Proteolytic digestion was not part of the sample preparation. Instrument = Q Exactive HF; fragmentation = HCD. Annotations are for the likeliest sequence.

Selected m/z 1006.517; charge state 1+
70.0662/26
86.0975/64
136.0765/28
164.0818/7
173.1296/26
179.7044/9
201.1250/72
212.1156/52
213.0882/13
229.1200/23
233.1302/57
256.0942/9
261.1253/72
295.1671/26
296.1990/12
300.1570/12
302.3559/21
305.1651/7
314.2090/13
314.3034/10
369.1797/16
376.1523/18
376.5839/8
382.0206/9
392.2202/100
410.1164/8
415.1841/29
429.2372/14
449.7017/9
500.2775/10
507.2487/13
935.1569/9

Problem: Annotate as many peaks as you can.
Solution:
295.1671 y2 +YL
392.2202 y3 +P
507.2487 y4 +D
201.1250 b2 +SL
314.2090 b3 +I
429.2372 b4 +D
500.2775 b5 +A
173.1296 a2
213.0882 int(DP)
229.1200 int(ID)
233.1302 int(PY-CO)
261.1253 int(PY)
300.1570 int(IDA)
376.1523 int(DPY)
415.1841 int(IDAD)
70.0662 imm(P)
86.0975 imm(L/I)
136.0765 imm(Y)

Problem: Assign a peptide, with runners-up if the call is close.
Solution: SLIDADPYL
How sure: 0.99

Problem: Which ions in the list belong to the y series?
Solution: y2, y3 and y4.